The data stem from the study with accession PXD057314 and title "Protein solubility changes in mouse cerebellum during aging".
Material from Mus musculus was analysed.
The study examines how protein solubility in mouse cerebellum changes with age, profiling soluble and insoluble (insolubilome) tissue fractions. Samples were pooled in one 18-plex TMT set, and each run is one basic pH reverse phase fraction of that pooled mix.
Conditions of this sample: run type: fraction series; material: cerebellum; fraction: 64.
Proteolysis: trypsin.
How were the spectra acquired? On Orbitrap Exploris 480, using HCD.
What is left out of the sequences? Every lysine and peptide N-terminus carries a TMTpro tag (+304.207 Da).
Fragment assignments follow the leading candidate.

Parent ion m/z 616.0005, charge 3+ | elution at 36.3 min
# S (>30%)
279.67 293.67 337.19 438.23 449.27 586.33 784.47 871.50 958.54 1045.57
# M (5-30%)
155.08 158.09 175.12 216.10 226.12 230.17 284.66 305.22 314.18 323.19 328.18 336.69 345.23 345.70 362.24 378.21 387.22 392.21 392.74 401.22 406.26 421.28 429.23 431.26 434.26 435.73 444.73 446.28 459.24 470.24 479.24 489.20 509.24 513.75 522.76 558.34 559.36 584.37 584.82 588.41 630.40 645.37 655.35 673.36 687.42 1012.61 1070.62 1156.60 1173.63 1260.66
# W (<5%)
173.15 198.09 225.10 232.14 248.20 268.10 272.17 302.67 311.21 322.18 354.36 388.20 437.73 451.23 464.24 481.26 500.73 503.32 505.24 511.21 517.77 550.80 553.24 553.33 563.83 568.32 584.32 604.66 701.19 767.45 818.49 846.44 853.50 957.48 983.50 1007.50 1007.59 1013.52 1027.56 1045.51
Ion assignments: 175.12 y1; 232.14 y2; 345.23 y3; 446.28 y4; 559.36 y5; 630.40 y6; 687.42 y7; 784.47 y8; 392.74 y8++; 871.50 y9; 958.54 y10; 1045.57 y11; 1173.63 y12; 1260.66 y13; 362.24 b1; 449.27 b2; 586.33 b3; 293.67 b3++; 673.36 b4; 337.19 b4++; 401.22 b5++; 444.73 b6++; 158.09 y1-NH3; 767.45 y8-NH3; 853.50 y9-H2O; 1027.56 y11-H2O; 1156.60 y12-NH3; 431.26 b2-H2O; 568.32 b3-H2O; 284.66 b3-H2O++; 655.35 b4-H2O; 328.18 b4-H2O++; 392.21 b5-H2O++; 435.73 b6-H2O++; 957.48 b7-H2O; 479.24 b7-H2O++; 522.76 b8-H2O++; 421.28 a2; 558.34 a3; 645.37 a4; 155.08 int. PG; 198.09 int. SQ-H2O; 216.10 int. SQ; 225.10 int. SH; 226.12 int. PGA; 305.22 cleaved tag
Assignment: GSHSQSSSPGALTLGR
Chance of being right: 99%
Molecular formula: C70[13C]7H129N23[15N]2O27; Explained intensity: 65%; Protein match: Synapsin-1 (Syn1, O88935); Taxon: Mus musculus; Order not shown by the fragments: none